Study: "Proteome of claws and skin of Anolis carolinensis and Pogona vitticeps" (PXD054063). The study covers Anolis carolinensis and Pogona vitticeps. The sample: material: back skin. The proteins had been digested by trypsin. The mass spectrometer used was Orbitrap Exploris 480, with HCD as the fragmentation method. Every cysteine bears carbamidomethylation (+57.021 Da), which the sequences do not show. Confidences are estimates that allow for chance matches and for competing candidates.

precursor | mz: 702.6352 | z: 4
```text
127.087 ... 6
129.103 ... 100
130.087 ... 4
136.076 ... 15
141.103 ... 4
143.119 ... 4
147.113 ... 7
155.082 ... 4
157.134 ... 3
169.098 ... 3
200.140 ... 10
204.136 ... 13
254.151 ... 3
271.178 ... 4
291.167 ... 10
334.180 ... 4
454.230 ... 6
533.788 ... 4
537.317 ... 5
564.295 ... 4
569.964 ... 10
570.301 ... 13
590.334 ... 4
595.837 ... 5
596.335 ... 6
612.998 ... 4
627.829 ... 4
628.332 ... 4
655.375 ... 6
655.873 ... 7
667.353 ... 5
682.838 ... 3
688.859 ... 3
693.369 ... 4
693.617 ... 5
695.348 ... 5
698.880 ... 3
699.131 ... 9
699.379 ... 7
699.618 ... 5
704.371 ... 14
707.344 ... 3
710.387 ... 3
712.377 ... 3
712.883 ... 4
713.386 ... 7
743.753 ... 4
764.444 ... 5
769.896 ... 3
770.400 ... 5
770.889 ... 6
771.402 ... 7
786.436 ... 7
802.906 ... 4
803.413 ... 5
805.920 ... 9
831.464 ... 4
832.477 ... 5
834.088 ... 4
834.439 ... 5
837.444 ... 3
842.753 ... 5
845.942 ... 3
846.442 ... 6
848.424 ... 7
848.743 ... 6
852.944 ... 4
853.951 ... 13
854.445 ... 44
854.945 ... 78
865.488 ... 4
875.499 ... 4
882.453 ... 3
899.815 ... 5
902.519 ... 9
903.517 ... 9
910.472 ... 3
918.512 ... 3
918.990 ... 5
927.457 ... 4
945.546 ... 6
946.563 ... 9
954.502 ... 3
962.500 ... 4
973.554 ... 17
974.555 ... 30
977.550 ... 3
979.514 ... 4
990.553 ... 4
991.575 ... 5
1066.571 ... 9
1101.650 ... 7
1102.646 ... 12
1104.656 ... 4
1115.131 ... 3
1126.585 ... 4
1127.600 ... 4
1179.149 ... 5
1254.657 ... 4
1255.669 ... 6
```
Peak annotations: 147.11 (y(1) +K), 204.14 (y(2) +G), 291.17 (y(3) +S), 454.23 (y(4) +Y), 712.38 (y(13)²⁺), 769.90 (y(14)²⁺ +D), 853.95 (y(16)²⁺ +PA), 693.37 (y(20)³⁺), 831.46 (b(7)), 902.52 (b(8) +A), 973.55 (b(9) +A), 1101.65 (b(10) +K), 129.10 (y(1)-H2O), 130.09 (y(1)-NH3), 713.39 (b(6)-NH3), 834.44 (b(16)-H2O²⁺), 962.50 (b(18)-NH3²⁺), 157.13 (a(2)), 136.08 (Y immonium), 712.88 (y(13)²⁺+i), 770.40 (y(14)²⁺+i), 903.52 (b(8)+i)
Ranked matches:
- LAERFLTAAKPADDSVRVSVVQYSGK	0.90
PTMs: none
Molecular formula: C124H203N35O39
Calculated monoisotopic mass: 2806.4977 Da
Backbone bonds with an ion: 11 of 25
Residues whose order the peaks leave open: L1-L6, P11-A12, D14-Q22